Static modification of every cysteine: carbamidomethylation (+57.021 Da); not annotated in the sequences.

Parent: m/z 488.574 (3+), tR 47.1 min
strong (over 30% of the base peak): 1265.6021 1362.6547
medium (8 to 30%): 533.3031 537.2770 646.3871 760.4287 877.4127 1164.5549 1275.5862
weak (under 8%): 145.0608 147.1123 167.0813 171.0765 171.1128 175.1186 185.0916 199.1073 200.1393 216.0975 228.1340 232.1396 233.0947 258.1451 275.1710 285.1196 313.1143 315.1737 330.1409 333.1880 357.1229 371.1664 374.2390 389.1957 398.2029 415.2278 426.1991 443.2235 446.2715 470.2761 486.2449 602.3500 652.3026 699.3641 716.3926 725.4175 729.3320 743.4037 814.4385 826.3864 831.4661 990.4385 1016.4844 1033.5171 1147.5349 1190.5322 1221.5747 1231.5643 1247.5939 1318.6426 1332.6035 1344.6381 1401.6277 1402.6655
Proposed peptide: TPTMRPQDFNTR (confidence 99%)
Molecular formula: C61H98N20O20S
Matched intensity: 61%
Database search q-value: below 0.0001
Protein match: Uncharacterized protein (g.46380, A0A1B6GPX4)
Protein positions: 152-163
Order not shown by the fragments: P6-Q7, F9-T11
Matched peaks:
171.1128 a2
175.1186 y1
199.1073 b2
233.0947 internal TM
389.1957 internal TMR
486.2449 internal PTMR
537.2770 y4
652.3026 y5
877.4127 y7
1016.4844 y8-NH3
1033.5171 y8
1147.5349 y9-NH3
1164.5549 y9
1247.5939 y10-H2O
1265.6021 y10
1344.6381 y11-H2O
1362.6547 y11
Likely interfering peptide: SGANLSLTGR (2+), giving b2 145.0608, b3 216.0975, y2 232.1396, b4 330.1409, y3 333.1880, b5 443.2235, y4 446.2715, y5 533.3031, y6 646.3871, y7 760.4287, y8 831.4661

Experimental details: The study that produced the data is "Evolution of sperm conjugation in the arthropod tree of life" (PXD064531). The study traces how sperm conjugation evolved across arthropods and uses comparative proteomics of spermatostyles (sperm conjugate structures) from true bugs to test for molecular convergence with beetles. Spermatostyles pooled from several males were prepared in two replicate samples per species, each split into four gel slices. Conditions of this sample: organism: Cuerna striata; material: spermatostyles (pooled from several males); extract: SDS-PAGE gel slice, in-gel tryptic digest; fraction: gel slice 4. The peptides come from proteins digested with trypsin. Instrument | Orbitrap Fusion Lumos.